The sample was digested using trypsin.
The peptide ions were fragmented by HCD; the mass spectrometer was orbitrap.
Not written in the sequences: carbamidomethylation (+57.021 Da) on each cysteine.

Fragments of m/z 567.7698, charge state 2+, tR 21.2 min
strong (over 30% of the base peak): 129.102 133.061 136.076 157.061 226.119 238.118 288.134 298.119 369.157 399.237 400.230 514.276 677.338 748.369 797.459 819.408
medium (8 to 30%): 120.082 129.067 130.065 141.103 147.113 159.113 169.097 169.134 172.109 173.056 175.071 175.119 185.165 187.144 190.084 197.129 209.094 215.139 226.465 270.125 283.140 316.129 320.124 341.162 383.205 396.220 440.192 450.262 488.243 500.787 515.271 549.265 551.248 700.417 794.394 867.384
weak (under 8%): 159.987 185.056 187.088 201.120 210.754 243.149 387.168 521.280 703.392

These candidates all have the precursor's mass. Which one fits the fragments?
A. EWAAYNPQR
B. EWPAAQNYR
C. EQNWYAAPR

A, namely EWAAYNPQR.

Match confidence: near certain
Assignments:
136.076 Y immonium
175.119 y1
226.119 int(PQ)
288.134 a2
298.119 b2-18
316.129 b2
369.157 b3-18
383.205 y3-17
387.168 b3
400.230 y3
440.192 b4-18
514.276 y4
677.338 y5
748.369 y6
819.408 y7